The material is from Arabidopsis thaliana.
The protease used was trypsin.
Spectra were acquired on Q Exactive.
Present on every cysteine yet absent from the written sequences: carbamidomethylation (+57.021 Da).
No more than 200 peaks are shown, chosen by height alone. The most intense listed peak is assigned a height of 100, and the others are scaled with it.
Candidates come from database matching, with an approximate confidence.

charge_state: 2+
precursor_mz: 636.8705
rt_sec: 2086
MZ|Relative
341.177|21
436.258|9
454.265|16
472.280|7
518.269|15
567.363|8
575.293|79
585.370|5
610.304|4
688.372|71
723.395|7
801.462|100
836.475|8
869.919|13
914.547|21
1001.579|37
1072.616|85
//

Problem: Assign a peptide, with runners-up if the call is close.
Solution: TRTILDTLSPR
Certainty: 90%
Lower-ranked matches: none

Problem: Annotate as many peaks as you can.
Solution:
* 801.462 = b7
* 688.372 = y6
* 1001.579 = b9
* 914.547 = b8
* 567.363 = b5-H2O
* 585.370 = b5

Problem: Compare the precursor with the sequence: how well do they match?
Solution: From the calculated m/z, 636.8672, an error of +5.3 ppm follows.

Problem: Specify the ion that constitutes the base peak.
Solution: m/z 801.462 is due to b7, that is, the first 7 residues (TRTILDT), charge 1+.